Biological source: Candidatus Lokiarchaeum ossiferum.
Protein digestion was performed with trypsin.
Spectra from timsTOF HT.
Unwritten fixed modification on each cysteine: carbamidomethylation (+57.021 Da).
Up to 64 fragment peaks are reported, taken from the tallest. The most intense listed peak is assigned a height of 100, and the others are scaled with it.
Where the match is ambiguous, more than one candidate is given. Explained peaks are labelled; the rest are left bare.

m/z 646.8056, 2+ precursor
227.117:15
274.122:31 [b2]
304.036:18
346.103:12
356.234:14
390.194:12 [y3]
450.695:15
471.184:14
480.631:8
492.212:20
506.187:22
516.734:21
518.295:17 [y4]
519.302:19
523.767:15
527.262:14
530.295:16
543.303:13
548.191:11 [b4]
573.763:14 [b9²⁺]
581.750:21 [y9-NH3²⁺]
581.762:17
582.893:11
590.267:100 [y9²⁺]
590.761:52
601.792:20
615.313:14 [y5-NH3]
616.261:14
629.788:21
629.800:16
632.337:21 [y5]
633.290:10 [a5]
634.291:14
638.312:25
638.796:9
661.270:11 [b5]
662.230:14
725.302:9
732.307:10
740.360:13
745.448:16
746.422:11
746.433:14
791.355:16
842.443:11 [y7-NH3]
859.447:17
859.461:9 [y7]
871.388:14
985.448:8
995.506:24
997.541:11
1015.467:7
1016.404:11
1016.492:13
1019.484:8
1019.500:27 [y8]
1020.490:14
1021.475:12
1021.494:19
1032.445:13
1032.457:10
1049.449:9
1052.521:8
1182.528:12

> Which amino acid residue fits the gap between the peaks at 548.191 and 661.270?
Observed difference: 113.079. Matching residue: leucine or isoleucine (L/I). Residue mass: 113.084.

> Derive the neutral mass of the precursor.
It comes to 1291.597 Da, via (m/z − 1.00728) × 2.

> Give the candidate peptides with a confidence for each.
#1 ICCNINKQDK	firm

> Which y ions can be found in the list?
y3, y4, y5, y7, y8 and y9.